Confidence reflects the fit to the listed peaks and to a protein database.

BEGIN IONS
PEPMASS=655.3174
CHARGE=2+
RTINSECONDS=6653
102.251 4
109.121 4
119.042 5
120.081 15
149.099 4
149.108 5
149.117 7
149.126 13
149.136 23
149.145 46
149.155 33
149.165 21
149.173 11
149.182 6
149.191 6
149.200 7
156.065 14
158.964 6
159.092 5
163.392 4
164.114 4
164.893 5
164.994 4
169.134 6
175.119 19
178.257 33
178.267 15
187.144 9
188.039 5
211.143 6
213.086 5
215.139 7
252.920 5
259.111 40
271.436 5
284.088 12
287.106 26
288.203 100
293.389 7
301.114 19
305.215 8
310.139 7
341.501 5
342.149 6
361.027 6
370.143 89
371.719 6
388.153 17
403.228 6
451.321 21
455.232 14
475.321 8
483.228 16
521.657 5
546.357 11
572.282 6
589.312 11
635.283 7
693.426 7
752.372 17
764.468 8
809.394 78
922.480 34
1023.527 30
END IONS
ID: (ac)-PM(ox)TLGYWDIR
Assignment confidence: 0.99
Could also be: none found
Chemical formula: C60H88N14O17S; Monoisotopic mass: 1308.6173 Da; Bond coverage: 8 of 9; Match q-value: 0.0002; Stretches of unproven order: P1-M2
Assignments:
ion	m/z
y1	175.12
y2	288.20
y3	403.23
y4	589.31
y5	752.37
y6	809.39
y7	922.48
y8	1023.53
b2	287.11
b3	388.15
y4-NH3	572.28
b3-H2O	370.14
b4-H2O	483.23
a2	259.11
internal-TL-CO	187.14
internal-TL	215.14
imm W	159.09

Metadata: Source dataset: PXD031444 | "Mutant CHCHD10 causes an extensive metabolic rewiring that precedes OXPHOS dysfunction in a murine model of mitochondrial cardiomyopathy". The sample was sourced from Mus musculus. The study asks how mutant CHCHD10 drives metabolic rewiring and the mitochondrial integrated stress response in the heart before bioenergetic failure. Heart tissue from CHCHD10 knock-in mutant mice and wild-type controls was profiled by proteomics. Sample conditions: material: heart. Protease for the digest: trypsin. For these measurements the instrument was Orbitrap Fusion Lumos and fragmentation was done by HCD.